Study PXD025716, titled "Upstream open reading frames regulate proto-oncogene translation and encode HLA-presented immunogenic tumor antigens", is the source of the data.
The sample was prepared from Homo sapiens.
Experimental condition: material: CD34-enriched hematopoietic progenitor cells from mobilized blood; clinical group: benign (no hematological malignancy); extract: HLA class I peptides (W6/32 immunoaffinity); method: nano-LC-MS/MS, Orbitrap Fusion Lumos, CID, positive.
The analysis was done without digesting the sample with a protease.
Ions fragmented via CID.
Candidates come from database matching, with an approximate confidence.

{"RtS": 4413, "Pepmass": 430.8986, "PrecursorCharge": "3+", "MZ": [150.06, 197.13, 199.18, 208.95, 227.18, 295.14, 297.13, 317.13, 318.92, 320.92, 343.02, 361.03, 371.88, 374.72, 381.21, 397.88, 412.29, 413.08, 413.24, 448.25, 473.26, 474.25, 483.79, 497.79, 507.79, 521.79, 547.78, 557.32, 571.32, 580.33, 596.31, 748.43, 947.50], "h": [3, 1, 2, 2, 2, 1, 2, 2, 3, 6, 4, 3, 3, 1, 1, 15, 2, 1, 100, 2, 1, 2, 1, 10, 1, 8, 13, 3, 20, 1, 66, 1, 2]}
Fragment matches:
ion	m/z
y1	150.06
b2	197.13
int(FF)	295.14
y2	297.13
y9+++	397.88
y7++	474.25
b8++	497.79
y8++	547.78
b9++	571.32
b5-NH3	580.33
y9++	596.31
int(PFPRLH)	748.43
y7	947.50
First choice: VPFPRLHFFM [almost certain]
PTMs: none
Molecular formula: C65H91N15O11S
Calculated mass: 1289.6743 Da
Matched intensity: 48%
Bond coverage: 5 of 9
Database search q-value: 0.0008
Order not shown by the fragments: P4-F8